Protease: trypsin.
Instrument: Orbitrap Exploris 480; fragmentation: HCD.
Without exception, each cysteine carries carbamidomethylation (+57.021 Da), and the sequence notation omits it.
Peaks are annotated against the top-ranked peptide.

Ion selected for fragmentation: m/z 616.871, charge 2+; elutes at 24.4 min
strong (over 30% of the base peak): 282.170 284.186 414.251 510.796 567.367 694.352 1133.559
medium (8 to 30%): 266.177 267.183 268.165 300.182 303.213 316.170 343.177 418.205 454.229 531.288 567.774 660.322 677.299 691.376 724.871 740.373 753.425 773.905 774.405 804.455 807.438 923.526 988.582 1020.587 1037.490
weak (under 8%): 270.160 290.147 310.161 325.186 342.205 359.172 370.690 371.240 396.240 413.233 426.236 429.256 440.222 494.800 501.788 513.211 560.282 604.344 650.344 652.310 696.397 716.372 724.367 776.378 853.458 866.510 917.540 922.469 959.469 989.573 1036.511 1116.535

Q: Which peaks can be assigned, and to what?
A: 268.165 internal LPG, 325.186 internal PGLG, 371.240 y3, 454.229 internal PGLGE, 501.788 y10-H2O++, 510.796 y10++, 567.367 y5, 696.397 y6, 753.425 y7, 866.510 y8, 923.526 y9, 1020.587 y10

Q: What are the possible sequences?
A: VLPGLGEPVPVR
Match confidence: firm
Other candidates: none found